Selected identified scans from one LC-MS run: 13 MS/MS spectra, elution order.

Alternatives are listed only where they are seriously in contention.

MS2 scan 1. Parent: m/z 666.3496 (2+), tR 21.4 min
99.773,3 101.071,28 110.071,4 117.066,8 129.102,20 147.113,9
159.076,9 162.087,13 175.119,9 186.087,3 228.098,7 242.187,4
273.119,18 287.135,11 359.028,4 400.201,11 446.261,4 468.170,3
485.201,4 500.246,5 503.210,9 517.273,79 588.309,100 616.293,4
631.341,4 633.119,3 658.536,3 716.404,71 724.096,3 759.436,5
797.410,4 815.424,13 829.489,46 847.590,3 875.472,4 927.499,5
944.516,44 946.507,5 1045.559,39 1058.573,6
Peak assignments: 175.119 y1 +R; 517.273 y5; 588.309 y6 +A; 716.404 y7 +K; 829.489 y8 +L; 944.516 y9 +D; 1045.559 y10 +T; 159.076 b2 +TG; 287.135 b3 +Q; 503.210 b5 +TD; 616.293 b6 +L; 815.424 b8 +KA; 500.246 y5-NH3; 485.201 b5-H2O; 797.410 b8-H2O; 186.087 int(GQ); 242.187 int(LK); 101.071 Q immonium
Best candidate: TGQTDLKAPTSGR (very high)

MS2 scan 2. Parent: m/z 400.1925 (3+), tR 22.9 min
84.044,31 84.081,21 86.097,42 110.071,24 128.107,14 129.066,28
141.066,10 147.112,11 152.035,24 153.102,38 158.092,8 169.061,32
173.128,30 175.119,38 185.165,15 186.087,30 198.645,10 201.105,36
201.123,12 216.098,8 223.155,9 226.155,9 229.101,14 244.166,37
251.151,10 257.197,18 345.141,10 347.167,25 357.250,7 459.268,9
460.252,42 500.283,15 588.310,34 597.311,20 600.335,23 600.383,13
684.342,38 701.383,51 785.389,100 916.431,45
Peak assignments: 175.119 y1 +R; 347.167 y3 +GD; 460.252 y4 +L; 597.311 y5 +H; 684.342 y6 +S; 785.389 y7 +T; 916.431 y8 +M; 186.087 b2 +GQ; 169.061 b2-NH3; 158.092 a2; 201.105 int(PM-CO); 223.155 int(HL-CO); 229.101 int(PM); 251.151 int(HL); 84.044 Q-NH3 immonium; 86.097 L/I immonium; 110.071 H immonium
Best candidate: GQPMTSHLGDR (very high)

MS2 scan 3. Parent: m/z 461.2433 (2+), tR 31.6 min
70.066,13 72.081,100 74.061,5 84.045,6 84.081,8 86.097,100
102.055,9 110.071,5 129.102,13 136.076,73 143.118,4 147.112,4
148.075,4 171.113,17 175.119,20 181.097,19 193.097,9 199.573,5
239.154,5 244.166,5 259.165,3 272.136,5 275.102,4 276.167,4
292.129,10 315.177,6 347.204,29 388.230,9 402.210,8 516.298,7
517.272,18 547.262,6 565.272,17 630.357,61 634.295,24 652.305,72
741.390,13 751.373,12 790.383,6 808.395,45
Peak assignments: 175.119 y1 +R; 388.230 y3 +VN; 517.272 y4 +E; 630.357 y5 +L; 292.129 b2 +YQ; 272.136 y2-NH3; 741.390 y6-NH3; 275.102 b2-NH3; 72.081 V immonium; 84.045 E-H2O immonium; 86.097 L/I immonium; 102.055 E immonium; 136.076 Y immonium
Best candidate: YQLEVNR (high)

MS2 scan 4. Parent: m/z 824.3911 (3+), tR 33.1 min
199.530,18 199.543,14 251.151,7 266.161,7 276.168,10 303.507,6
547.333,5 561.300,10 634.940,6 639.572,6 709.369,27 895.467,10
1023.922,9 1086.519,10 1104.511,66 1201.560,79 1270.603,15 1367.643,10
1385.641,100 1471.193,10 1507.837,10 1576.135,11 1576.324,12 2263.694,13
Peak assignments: 276.168 y2 +TR; 561.300 y5 +GVE; 1104.511 y10; 1201.560 y11 +P; 1385.641 y13 +PS; 266.161 b2 +HK; 1086.519 b9; 1270.603 b11 +PS; 1367.643 b12 +P
Best candidate: HKETGEQIYPSPPNTC(cam)AGVETR (high)

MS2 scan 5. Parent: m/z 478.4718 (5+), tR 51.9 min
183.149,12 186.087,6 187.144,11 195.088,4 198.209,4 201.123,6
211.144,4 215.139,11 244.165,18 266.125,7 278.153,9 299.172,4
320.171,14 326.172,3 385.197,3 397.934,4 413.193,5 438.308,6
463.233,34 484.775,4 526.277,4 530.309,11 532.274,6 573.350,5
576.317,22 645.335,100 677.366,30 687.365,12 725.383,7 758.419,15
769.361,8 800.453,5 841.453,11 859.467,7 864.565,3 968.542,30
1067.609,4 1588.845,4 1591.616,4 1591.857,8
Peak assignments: 244.165 y2 +PK; 687.365 y6; 800.453 y7 +I; 968.542 y9 +PA; 484.775 y9++; 1067.609 y10 +V; 266.125 b3 +AGH; 413.193 b4 +F; 526.277 b5 +I; 769.361 b7 +NE; 385.197 a4; 438.308 int(PIKV)
Best candidate: AGHFINEITPIKVPAIGKEEPK (high)

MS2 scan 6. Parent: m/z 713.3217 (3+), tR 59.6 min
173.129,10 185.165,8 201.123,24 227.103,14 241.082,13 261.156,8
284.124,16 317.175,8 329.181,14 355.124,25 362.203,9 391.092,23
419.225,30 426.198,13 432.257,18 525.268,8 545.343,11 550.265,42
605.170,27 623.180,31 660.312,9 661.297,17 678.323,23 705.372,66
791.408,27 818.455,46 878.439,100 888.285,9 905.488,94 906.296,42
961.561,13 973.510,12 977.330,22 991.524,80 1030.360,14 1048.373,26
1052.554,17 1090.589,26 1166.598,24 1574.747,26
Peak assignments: 261.156 y2 +NK; 362.203 y3 +T; 419.225 y4 +G; 550.265 y5 +M; 678.323 y6 +Q; 791.408 y7 +L; 878.439 y8 +S; 991.524 y9 +I; 1090.589 y10 +V; 391.092 b3 +C(cam)DD; 623.180 b5 +MT; 906.296 b8 +PEG; 977.330 b9 +A; 1048.373 b10 +A; 660.312 y6-H2O; 661.297 y6-NH3; 973.510 y9-H2O; 605.170 b5-H2O; 888.285 b8-H2O; 1030.360 b10-H2O; 173.129 int(IS-CO); 201.123 int(IS); 227.103 int(PE); 284.124 int(PEG); 329.181 int(SLQ); 426.198 int(PEGAA); 525.268 int(PEGAAV)
Best candidate: C(cam)DDMTPEGAAVISLQMGTNK (very high)

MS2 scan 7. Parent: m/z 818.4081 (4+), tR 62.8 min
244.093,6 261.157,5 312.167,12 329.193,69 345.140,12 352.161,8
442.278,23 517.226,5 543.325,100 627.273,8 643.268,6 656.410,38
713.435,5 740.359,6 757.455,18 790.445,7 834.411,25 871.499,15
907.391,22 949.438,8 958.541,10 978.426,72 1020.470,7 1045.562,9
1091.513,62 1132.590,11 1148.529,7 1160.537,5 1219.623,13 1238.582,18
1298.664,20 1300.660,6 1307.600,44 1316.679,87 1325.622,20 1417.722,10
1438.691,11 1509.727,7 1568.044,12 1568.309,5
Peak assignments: 329.193 y3 +PGR; 442.278 y4 +L; 543.325 y5 +T; 656.410 y6 +I; 757.455 y7 +T; 871.499 y8 +N; 958.541 y9 +S; 1045.562 y10 +S; 1132.590 y11 +S; 1219.623 y12 +S; 1316.679 y13 +P; 1417.722 y14 +T; 352.161 b3 +DVH; 907.391 b9; 978.426 b10 +A; 1091.513 b11 +L; 1238.582 b12 +F; 1325.622 b13 +S; 1438.691 b14 +I; 1509.727 b15 +A; 312.167 y3-NH3; 1298.664 y13-H2O; 1307.600 b13-H2O; 1148.529 b23-NH3++; 244.093 int(DQ)
Best candidate: DVHPGQSGEALFSIATDQTPSSSSNTITLPGR (high)
Looks chimeric with: SQELSSLMAC(cam)SIQADPNTFEAR [z=3] - 345.140 b3; 834.411 y7; 949.438 y8; 1020.470 y9

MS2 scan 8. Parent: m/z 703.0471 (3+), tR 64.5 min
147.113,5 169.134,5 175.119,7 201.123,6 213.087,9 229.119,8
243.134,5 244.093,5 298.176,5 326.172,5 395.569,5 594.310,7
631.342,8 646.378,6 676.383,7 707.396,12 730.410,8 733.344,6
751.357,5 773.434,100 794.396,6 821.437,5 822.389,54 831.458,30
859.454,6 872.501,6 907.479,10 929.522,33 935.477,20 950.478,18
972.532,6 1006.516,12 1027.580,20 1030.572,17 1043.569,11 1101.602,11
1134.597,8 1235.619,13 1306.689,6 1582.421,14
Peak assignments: 175.119 y1 +R; 676.383 y6; 773.434 y7 +P; 872.501 y8 +V; 929.522 y9 +G; 1030.572 y10 +T; 1101.602 y11 +A; 751.357 b6; 822.389 b7 +A; 935.477 b8 +I; 1006.516 b9 +A; 1235.619 b12 +ATG; 733.344 b6-H2O; 794.396 a7; 907.479 a8; 201.123 int(SL); 298.176 int(PSL)
Best candidate: RYAIC(cam)SAIAATGVPSLVMAR (very high)
Looks chimeric with: RHQTALNELALEVENLQK [z=3] - 147.113 y1; 594.310 b5; 631.342 y5; 707.396 b6; 730.410 y6; 821.437 b7; 859.454 y7; 950.478 b8; 972.532 y8; 1043.569 y9; 1134.597 b10

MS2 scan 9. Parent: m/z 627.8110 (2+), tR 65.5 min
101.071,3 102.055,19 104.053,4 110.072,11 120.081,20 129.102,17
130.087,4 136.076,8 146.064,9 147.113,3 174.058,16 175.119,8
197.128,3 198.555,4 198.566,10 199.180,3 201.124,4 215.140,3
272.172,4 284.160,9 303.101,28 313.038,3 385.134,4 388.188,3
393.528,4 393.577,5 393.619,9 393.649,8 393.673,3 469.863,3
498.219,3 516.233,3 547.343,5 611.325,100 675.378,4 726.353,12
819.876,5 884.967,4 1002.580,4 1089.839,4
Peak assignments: 175.119 y1 +R; 272.172 y2 +P; 611.325 y5 +PQN; 726.353 y6 +D; 174.058 b1 +(ac)-M; 303.101 b2 +E; 146.064 a1; 388.188 a3; 101.071 Q immonium; 102.055 E immonium; 104.053 M immonium
Best candidate: (ac)-MELIDPQNPR (very high)

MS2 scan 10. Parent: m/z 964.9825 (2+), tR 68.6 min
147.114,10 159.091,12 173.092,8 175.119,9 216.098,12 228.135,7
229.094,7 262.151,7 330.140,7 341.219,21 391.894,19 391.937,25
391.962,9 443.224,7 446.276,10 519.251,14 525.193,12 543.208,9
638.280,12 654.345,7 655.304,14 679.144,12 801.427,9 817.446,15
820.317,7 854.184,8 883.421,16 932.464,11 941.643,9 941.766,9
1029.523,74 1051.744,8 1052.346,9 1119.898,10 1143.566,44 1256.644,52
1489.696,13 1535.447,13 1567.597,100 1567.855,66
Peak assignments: 147.114 y1 +K; 446.276 y3 +WI; 817.446 y6 +LEE; 932.464 y7 +D; 1029.523 y8 +P; 1143.566 y9 +N; 1256.644 y10 +I; 543.208 b5-NH3; 655.304 b6-H2O; 883.421 b8-NH3; 330.140 int(TNN); 341.219 int(NII); 443.224 int(TNNI); 159.091 W immonium
Best candidate: ETTNNIINPDLEEWIK (high)

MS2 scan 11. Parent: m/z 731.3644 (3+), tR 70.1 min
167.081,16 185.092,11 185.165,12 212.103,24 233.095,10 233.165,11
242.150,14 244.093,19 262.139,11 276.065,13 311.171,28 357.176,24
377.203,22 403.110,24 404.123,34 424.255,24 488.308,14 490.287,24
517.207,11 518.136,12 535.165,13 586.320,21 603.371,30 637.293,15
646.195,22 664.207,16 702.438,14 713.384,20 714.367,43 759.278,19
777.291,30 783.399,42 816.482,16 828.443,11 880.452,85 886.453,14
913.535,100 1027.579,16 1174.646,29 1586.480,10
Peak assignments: 377.203 y3 +TEK; 490.287 y4 +I; 603.371 y5 +L; 702.438 y6 +V; 816.482 y7 +N; 913.535 y8 +P; 1027.579 y9 +N; 1174.646 y10 +F; 664.207 b5; 777.291 b6 +I; 403.110 b3-H2O; 518.136 b4-H2O; 646.195 b5-H2O; 759.278 b6-H2O; 233.095 a2; 212.103 int(NP); 242.150 int(QI); 244.093 int(DQ); 276.065 int(C(cam)D); 311.171 int(PNV); 357.176 int(DQI); 404.123 int(C(cam)DQ); 424.255 int(PNVL); 517.207 int(C(cam)DQI); 535.165 int(MC(cam)DQ)
Best candidate: EMC(cam)DQIIQFNPNVLITEK (very high)

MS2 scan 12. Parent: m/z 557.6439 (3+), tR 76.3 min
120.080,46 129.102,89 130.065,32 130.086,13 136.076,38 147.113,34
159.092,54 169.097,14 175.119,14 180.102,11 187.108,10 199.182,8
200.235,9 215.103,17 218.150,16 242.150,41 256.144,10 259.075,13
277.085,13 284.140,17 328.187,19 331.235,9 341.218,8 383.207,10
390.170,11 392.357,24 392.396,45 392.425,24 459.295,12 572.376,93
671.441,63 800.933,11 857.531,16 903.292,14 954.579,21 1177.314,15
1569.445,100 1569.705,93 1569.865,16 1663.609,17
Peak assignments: 147.113 y1 +K; 218.150 y2 +A; 331.235 y3 +I; 459.295 y4 +Q; 572.376 y5 +L; 671.441 y6 +V; 857.531 y7 +W; 954.579 y8 +P; 215.103 b2 +VD; 328.187 b3 +L; 129.102 y1-H2O; 130.086 y1-NH3; 187.108 a2; 341.218 int(VLQ); 383.207 int(PWV); 390.170 int(LM(ox)E); 159.092 W immonium
Best candidate: VDLLM(ox)EPWVLQIAK (very high)

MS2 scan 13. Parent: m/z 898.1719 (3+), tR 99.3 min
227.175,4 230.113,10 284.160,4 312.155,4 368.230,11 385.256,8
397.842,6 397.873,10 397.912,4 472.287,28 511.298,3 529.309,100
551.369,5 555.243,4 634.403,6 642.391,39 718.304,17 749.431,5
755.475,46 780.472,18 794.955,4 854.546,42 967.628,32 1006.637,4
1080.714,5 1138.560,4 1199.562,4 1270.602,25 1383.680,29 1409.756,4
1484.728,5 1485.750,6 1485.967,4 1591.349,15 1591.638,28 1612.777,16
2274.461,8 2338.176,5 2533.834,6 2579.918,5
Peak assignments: 385.256 y3 +PIR; 472.287 y4 +S; 529.309 y5 +G; 642.391 y6 +L; 755.475 y7 +L; 854.546 y8 +V; 967.628 y9 +L; 1080.714 y10 +L; 312.155 b3 +(pyro)-QSI; 555.243 b5 +EN; 718.304 b6 +Y; 1199.562 b10; 1270.602 b11 +A; 1383.680 b12 +I; 1484.728 b13 +T; 1612.777 b14 +Q; 368.230 y3-NH3; 511.298 y5-H2O; 284.160 a3; 227.175 int(LL); 230.113 int(TQ); 551.369 int(PRLAI)
Best candidate: (pyro)-QSIENYDPRLAITQLLVLLGSPIR (very high)

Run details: Taxon: Schistosoma mansoni. Experimental condition: material: esophageal fragment; time: adult, 45 days after mouse infection. Digestion protease: trypsin.